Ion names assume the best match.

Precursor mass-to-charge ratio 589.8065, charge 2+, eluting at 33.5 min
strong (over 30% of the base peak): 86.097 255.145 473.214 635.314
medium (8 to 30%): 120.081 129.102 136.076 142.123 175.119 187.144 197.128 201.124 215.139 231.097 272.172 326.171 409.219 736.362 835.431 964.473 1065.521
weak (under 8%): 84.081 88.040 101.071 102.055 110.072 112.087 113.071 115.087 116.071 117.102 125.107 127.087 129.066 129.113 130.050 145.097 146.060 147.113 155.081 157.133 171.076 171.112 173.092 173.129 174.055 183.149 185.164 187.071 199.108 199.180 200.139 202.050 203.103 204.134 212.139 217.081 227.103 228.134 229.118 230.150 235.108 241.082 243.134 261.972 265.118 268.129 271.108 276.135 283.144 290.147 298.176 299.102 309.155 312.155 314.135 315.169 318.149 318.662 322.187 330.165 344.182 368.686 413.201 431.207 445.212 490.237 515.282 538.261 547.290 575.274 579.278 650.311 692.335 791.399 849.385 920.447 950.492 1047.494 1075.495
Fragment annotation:
175.119	y1
322.187	y2
409.219	y3
538.261	y4
635.314	y5
736.362	y6
368.686	y6²⁺
835.431	y7
964.473	y8
1065.521	y9
215.139	b2
344.182	b3
309.155	y5-H2O²⁺
197.128	b2-H2O
326.171	b3-H2O
187.144	a2
171.112	int. TP-CO
173.129	int. VT-CO
199.108	int. TP
201.124	int. VT
203.103	int. TE-CO
217.081	int. ES
227.103	int. PE
229.118	int. EV
231.097	int. TE
235.108	int. SF
298.176	int. VTP
312.155	int. TEV-H2O
314.135	int. PES
330.165	int. TEV
86.097	imm L/I
102.055	imm E
112.087	imm R-NH3
120.081	imm F
129.113	imm R
Likeliest peptide: ITEVTPESFR, 0.99
Chemical formula: C52H83N13O18
Mass error: +0.5 ppm
Matched intensity: 51%
Bonds covered: 9 of 9
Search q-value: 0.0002
Order not fixed by the main ion series: none

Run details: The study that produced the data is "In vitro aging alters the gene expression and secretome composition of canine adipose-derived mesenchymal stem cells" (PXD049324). The specimen is from Canis lupus familiaris. Sample details: strain: adipose-derived mesenchymal stem cells; material: secretome (conditioned culture medium); health: healthy donor; medium: serum-free DMEM low glucose, 48 h; extract: TCA/deoxycholate protein precipitation, trypsin digest. Digestion: trypsin. Acquired on Q Exactive Plus.